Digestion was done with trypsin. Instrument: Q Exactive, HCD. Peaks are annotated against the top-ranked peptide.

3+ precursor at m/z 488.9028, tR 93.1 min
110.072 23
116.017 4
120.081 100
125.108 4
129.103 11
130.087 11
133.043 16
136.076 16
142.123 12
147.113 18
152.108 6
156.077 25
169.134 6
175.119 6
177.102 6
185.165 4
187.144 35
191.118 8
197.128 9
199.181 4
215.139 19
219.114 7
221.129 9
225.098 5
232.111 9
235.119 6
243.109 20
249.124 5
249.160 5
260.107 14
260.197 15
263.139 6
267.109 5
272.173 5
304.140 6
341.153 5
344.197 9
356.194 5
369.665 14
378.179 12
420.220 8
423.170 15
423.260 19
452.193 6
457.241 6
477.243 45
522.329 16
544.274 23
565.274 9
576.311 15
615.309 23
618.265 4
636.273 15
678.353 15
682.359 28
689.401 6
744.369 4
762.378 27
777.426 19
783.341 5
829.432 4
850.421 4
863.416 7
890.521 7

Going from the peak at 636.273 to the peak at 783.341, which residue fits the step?
For a gap of 147.068, the match is phenylalanine (F), with residue mass 147.068.

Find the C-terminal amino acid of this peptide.
Residue: lysine (K).

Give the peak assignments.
[(147.113, "y1"), (260.197, "y2"), (423.260, "y3"), (522.329, "y4"), (682.359, "y5"), (829.432, "y6"), (636.273, "b6"), (783.341, "b7"), (129.103, "y1-H2O"), (130.087, "y1-NH3"), (304.140, "b3-H2O"), (618.265, "b6-H2O"), (423.170, "internal-C(+57.02)VY"), (110.072, "Imm-H"), (120.081, "Imm-F"), (133.043, "Imm-C(cam)"), (136.076, "Imm-Y")]

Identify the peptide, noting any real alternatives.
  SPHEQGFC(+57.02)VYLK	99%

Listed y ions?
y1, y2, y3, y4, y5 and y6.